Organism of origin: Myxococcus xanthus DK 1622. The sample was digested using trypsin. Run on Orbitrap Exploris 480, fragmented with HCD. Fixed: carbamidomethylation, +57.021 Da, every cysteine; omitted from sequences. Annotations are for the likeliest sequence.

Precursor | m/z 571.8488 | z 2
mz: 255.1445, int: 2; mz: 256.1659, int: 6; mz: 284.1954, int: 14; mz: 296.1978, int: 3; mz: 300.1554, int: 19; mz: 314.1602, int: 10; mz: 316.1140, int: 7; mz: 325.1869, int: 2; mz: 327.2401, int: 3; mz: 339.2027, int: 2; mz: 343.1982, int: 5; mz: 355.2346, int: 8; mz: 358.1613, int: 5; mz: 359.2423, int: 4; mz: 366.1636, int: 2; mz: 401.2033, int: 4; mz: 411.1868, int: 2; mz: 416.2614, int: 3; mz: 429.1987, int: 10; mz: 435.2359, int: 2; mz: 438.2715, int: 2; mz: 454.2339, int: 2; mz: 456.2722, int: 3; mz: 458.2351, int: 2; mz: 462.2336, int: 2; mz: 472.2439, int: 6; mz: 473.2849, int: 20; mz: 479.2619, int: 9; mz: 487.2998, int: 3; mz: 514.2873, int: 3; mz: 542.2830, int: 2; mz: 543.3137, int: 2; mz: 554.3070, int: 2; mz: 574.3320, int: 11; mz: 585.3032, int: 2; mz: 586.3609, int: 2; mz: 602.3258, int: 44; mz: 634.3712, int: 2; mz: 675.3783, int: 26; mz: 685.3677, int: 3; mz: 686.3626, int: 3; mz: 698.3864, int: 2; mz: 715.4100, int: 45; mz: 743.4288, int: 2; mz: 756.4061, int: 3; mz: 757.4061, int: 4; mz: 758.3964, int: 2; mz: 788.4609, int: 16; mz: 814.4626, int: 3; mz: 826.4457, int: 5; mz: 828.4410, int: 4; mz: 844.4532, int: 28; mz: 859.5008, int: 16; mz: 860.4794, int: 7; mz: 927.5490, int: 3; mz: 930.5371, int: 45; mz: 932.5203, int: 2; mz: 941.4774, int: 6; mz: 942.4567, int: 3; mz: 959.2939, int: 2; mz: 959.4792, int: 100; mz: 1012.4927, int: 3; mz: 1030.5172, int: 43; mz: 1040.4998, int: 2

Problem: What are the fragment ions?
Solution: 359.24 y_3 +IAR, 416.26 y_4 +G, 487.30 y_5 +A, 574.33 y_6 +S, 675.38 y_7 +T, 788.46 y_8 +L, 859.50 y_9 +A, 930.54 y_10 +A, 284.20 b_3 +VIA, 355.23 b_4 +A, 327.24 a_4, 256.17 IAA internal

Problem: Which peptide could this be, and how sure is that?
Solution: VIAALTSAGIAR
Probability correct: 99%
Probable second peptide in the scan: LADELENLAR (2+, m/z 572.30): 300.16 b_3, 429.20 b_4, 473.28 y_4, 542.28 b_5, 602.33 y_5, 715.41 y_6, 844.45 y_7, 959.48 y_8, 1030.52 y_9